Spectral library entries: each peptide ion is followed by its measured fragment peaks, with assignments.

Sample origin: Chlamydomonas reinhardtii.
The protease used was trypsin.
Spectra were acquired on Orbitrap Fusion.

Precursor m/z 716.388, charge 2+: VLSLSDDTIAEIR
[
(173.128, 39) "int(LS-CO)"
(175.119, 7) "y1"
(185.164, 54) "a2"
(201.123, 22) "int(LS)"
(213.159, 46) "b2"
(282.180, 35) "b3-H2O"
(288.203, 25) "y2"
(300.192, 23) "b3"
(702.419, 42) "y6"
(817.432, 14) "y7"
(932.464, 32) "y8"
(1019.501, 100) "y9"
(1132.572, 13) "y10"
(1219.610, 95) "y11"
]
Confidence: secure

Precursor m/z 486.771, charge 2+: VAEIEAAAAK
[
(129.102, 18) "y1-H2O"
(143.118, 88) "a2"
(147.113, 16) "y1"
(147.288, 18)
(170.174, 16)
(171.113, 83) "b2"
(197.128, 20)
(198.680, 15)
(200.139, 18) "y2-H2O"
(201.086, 23)
(202.901, 15)
(215.139, 34)
(217.073, 17)
(219.169, 17)
(233.420, 16)
(238.628, 15)
(241.616, 14)
(243.520, 16)
(244.165, 25)
(261.936, 16)
(273.756, 16)
(274.928, 14)
(283.415, 15)
(289.187, 22) "y3"
(290.184, 17)
(300.155, 45) "b3"
(316.952, 15)
(339.408, 15)
(343.161, 15) "int(EAAA)"
(345.322, 14)
(370.816, 16)
(370.931, 20)
(376.618, 15)
(390.198, 17)
(427.330, 16)
(431.261, 42) "y5"
(442.289, 19)
(472.204, 17)
(529.510, 17)
(532.273, 23)
(552.009, 19)
(560.303, 66) "y6"
(568.961, 17)
(589.644, 18)
(598.818, 17)
(616.997, 19)
(673.388, 79) "y7"
(676.586, 16)
(685.721, 17)
(759.399, 64)
(763.675, 17)
(797.981, 17)
(802.429, 100) "y8"
(808.217, 17)
(859.394, 21)
(860.444, 18)
(872.707, 16)
(873.468, 44) "y9"
(883.954, 19)
(913.409, 20)
(925.965, 18)
(939.168, 19)
(945.105, 18)
(958.836, 18)
]
Confidence: secure